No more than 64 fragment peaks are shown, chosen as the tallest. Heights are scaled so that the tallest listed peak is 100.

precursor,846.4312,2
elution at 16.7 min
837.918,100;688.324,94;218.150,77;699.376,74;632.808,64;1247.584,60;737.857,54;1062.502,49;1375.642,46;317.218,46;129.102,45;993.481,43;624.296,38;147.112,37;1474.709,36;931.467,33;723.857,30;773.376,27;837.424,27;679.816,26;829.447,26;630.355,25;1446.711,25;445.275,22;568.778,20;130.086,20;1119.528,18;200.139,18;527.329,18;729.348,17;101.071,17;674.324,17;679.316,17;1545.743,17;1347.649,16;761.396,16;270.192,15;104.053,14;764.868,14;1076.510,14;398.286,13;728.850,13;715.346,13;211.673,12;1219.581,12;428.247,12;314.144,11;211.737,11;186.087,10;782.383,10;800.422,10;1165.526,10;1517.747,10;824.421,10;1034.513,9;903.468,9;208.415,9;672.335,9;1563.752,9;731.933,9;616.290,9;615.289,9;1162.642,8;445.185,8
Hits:
1. RLKEGDTMMGQQVAK	near certain, 99%
Modifications: none | Formula: C69H122N22O23S2 | Calculated monoisotopic mass: 1690.8495 Da | Error: -1.0 ppm | Protein: Prostaglandin reductase 1 (PTGR1, Q14914) | Taxon: Homo sapiens | Neutral mass: 1690.848 Da
Labelled peaks: imm(Q) at 101.071, imm(M) at 104.053, y1-H2O at 129.102, y1-NH3 at 130.086, y1 at 147.112, int(GQ) at 186.087, y2-H2O at 200.139, y2 at 218.150, b2 at 270.192, int(GQQ) at 314.144, y3 at 317.218, b3 at 398.286, y4-NH3 at 428.247, int(MGQQ) at 445.185, y4 at 445.275, b4 at 527.329, b11-H2O++ at 615.289, b11++ at 624.296, y6 at 630.355, b12-H2O++ at 679.316, b12-NH3++ at 679.816, b12++ at 688.324, b6 at 699.376, b13-H2O++ at 728.850, b13-NH3++ at 729.348, b13++ at 737.857, y7 at 761.396, b14-NH3++ at 764.868, b14++ at 773.376, b7 at 800.422, prec-H2O++ at 837.424, prec-NH3++ at 837.918, a8 at 903.468, b8 at 931.467, y9 at 993.481, a9 at 1034.513, b9 at 1062.502, b10 at 1119.528, y11 at 1165.526, a11 at 1219.581, b11 at 1247.584, a12 at 1347.649, b12 at 1375.642, a13 at 1446.711, b13 at 1474.709, y14-H2O at 1517.747, b14 at 1545.743

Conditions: Sample from Homo sapiens. Conditions of this sample: material: right atrium biopsy; clinical group: mitral valve regurgitation; fraction: 3. The sample was digested using trypsin. Fragment spectra were generated by HCD and measured on Q Exactive.